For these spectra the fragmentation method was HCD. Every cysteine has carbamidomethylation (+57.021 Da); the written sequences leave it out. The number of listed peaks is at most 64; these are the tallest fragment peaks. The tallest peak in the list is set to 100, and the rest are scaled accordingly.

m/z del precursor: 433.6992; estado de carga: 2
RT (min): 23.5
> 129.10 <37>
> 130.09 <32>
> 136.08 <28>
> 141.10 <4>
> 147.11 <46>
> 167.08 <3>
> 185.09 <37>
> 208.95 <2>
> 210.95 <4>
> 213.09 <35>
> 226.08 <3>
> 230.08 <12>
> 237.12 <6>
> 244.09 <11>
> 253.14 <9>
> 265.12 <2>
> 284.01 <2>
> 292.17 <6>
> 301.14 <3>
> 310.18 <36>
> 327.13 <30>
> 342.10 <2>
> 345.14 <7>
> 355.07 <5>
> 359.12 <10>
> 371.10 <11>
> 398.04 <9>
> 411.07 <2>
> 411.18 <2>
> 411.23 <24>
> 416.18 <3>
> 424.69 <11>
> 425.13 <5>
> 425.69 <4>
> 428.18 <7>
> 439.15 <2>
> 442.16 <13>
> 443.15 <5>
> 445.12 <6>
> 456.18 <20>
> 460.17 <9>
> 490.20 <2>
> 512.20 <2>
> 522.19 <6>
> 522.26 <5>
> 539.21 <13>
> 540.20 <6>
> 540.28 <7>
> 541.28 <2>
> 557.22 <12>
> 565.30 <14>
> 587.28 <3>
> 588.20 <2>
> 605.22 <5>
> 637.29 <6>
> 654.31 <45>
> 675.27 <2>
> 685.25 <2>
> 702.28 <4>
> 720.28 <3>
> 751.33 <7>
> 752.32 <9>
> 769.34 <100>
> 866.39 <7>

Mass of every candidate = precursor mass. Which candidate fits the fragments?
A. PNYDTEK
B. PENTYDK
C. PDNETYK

Result: C, PDNETYK.

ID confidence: very high
Labelled peaks: y1-H2O = 129.10 | y1-NH3 = 130.09 | immonium Y = 136.08 | y1 = 147.11 | a2 = 185.09 | b2 = 213.09 | internal NE-H2O = 226.08 | internal DN = 230.08 | internal TY-CO = 237.12 | internal NE = 244.09 | internal TY = 265.12 | y2-H2O = 292.17 | y2 = 310.18 | b3 = 327.13 | internal NET = 345.14 | internal DNE = 359.12 | y3 = 411.23 | prec-H2O²⁺ = 424.69 | a4 = 428.18 | b4-NH3 = 439.15 | b4 = 456.18 | internal DNET = 460.17 | y4-H2O = 522.26 | b5-H2O = 539.21 | b5-NH3 = 540.20 | b5 = 557.22 | y5-NH3 = 637.29 | y5 = 654.31 | b6-H2O = 702.28 | b6 = 720.28 | y6-H2O = 751.33 | y6-NH3 = 752.32 | y6 = 769.34 | prec = 866.39